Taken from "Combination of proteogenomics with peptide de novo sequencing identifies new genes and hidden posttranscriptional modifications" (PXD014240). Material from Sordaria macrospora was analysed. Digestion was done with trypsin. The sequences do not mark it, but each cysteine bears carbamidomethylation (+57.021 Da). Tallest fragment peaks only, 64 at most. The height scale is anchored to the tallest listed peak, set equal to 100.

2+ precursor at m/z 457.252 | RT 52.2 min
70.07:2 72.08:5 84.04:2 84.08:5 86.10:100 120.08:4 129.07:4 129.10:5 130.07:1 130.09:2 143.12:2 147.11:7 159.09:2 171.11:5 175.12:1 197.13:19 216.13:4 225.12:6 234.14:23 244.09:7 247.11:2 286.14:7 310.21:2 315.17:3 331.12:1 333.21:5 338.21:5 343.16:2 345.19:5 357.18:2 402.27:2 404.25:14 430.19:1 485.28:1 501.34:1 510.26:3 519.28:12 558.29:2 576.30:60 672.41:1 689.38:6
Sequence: (-17.03)-QLLGDAVSK (very high, 99%)
Molecular formula: C40H68N10O14 | Calculated mass: 912.4916 Da | Cleavages seen: 7 of 8 | Protein's organism: Sordaria macrospora | Neutral mass: 912.489 Da | Residues the ladder does not order: Q1-L2
Interpreted peaks: L/I immonium 86.10, y6 576.30, y2 234.14, a2 197.13, y4 404.25, y5 519.28, GDA internal 244.09, LGD internal 286.14, y1 147.11, b2 225.12, y7 689.38, b3 338.21, y7++ 345.19, K-NH3 immonium 84.08, y3 333.21, y1-H2O 129.10, LG internal 171.11, V immonium 72.08, y2-H2O 216.13, b5 510.26, GDAV internal 343.16, y6-H2O 558.29, y1-NH3 130.09, LG-CO internal 143.12, LGDA internal 357.18, a3 310.21, a1 84.04